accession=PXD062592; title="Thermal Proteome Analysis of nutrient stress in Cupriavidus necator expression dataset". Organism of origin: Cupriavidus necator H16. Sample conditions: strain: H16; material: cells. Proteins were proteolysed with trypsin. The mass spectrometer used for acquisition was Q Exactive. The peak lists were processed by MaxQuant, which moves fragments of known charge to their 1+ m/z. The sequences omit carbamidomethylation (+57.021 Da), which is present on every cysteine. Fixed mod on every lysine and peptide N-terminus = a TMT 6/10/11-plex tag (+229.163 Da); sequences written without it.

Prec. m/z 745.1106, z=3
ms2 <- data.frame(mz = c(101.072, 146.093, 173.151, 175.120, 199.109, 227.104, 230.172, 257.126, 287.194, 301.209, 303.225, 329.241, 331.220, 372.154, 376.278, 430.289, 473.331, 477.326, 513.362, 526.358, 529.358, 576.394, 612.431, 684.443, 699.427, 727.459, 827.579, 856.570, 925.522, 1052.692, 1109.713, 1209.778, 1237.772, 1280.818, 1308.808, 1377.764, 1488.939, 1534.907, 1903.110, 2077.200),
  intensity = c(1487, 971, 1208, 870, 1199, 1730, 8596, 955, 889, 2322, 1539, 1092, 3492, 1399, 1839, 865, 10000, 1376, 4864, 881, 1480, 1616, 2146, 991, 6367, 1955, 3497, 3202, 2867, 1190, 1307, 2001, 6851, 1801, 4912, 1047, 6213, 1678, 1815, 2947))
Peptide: TPAKPVGQAPEPEPK 99%
PTMs: only the fixed ones
Chemical formula: C93[13C]12H172N21[15N]3O28
Theoretical neutral mass: 2232.3087 Da
Error: +0.6 ppm
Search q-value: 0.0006
From protein: Cell division protein ftsN (H16_A0160, Q0KFA9)
Position in protein: 90-104
Peak labels: [(101.07, "imm. Q"), (199.11, "internal PE-CO"), (227.10, "internal PE"), (230.17, "tag ion"), (257.13, "internal GQA"), (303.23, "a1"), (331.22, "b1"), (376.28, "y1"), (473.33, "y2"), (526.36, "internal PAK"), (699.43, "y4"), (856.57, "b4"), (925.52, "y6"), (1052.69, "b6"), (1109.71, "b7"), (1209.78, "a8"), (1237.77, "b8"), (1280.82, "a9"), (1308.81, "b9"), (1377.76, "y11"), (1534.91, "b11"), (1903.11, "y14")]